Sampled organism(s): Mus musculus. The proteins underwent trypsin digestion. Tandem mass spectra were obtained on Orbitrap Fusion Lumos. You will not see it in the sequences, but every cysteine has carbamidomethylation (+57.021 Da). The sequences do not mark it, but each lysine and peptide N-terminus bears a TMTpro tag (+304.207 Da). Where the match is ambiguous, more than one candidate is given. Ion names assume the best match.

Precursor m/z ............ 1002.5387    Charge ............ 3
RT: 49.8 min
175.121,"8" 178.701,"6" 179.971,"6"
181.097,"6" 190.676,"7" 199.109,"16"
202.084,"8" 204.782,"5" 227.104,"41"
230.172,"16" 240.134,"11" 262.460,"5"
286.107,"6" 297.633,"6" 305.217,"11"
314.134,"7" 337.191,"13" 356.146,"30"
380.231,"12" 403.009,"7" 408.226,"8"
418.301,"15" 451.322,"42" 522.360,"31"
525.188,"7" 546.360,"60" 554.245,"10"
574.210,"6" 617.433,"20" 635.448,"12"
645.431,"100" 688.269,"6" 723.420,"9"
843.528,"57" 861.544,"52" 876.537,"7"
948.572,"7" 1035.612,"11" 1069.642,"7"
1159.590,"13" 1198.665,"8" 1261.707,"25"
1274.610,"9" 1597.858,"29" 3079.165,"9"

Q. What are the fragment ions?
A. y1 (451.322), y2 (522.360), y3 (635.448), y5 (861.544), y6 (948.572), y7 (1035.612), y9 (1261.707), b1 (418.301), b2 (546.360), b3 (645.431), b5 (843.528), b7 (1069.642), b8 (1198.665), a3 (617.433), internal PT-H2O (181.097), internal PT (199.109), internal SN (202.084), internal PE (227.104), internal PES (314.134), internal PEE (356.146), internal PTPEE (554.245), internal PEEMSN (688.269), whole tag (305.217)

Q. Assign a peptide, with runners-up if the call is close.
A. LQVPTPEEMSNLTPESSPELAK, high

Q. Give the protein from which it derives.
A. Serine/threonine-protein kinase BRSK2 (Brsk2, Q69Z98), residues 498 to 519.

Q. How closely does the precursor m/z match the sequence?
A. Theoretical m/z = 1002.5381, thus error = +0.6 ppm.

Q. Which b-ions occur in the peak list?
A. b1, b2, b3, b5, b7 and b8.

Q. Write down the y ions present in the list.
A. y1, y2, y3, y5, y6, y7 and y9.